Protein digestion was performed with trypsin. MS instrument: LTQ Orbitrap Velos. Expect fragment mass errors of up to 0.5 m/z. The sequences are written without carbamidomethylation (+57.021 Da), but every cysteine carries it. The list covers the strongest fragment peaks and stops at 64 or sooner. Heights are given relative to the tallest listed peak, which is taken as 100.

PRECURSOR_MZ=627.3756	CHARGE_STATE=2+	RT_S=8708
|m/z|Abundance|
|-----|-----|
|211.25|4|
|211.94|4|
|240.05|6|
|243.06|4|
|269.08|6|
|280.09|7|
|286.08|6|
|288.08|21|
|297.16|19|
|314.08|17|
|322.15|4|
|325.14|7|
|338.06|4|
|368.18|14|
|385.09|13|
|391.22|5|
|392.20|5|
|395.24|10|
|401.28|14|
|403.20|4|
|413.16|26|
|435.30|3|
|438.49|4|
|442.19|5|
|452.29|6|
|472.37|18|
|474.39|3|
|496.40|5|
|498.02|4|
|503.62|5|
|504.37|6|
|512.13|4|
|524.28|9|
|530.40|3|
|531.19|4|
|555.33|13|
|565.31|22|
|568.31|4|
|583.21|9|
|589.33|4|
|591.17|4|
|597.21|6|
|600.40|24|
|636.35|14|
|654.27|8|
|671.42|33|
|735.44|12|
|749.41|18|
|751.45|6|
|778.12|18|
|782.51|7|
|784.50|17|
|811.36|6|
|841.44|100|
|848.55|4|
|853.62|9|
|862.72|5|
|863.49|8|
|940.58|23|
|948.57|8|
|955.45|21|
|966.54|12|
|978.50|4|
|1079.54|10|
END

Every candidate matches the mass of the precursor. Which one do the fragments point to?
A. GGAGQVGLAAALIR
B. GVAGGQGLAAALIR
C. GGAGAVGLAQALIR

GGAGAVGLAQALIR (C). How many b and y ions match? 10 for A, 8 for B and 17 for C.

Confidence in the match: high
Fragment ions:
* 288.08 = y2
* 401.28 = y3
* 472.37 = y4
* 600.40 = y5
* 671.42 = y6
* 784.50 = y7
* 841.44 = y8
* 940.58 = y9
* 243.06 = b4
* 314.08 = b5
* 413.16 = b6
* 654.27 = b9
* 782.51 = b10
* 966.54 = b12
* 1079.54 = b13
* 395.24 = b6-H2O
* 452.29 = b7-H2O
* 565.31 = b8-H2O
* 636.35 = b9-H2O
* 948.57 = b12-H2O
* 286.08 = a5
* 442.19 = a7
* 555.33 = a8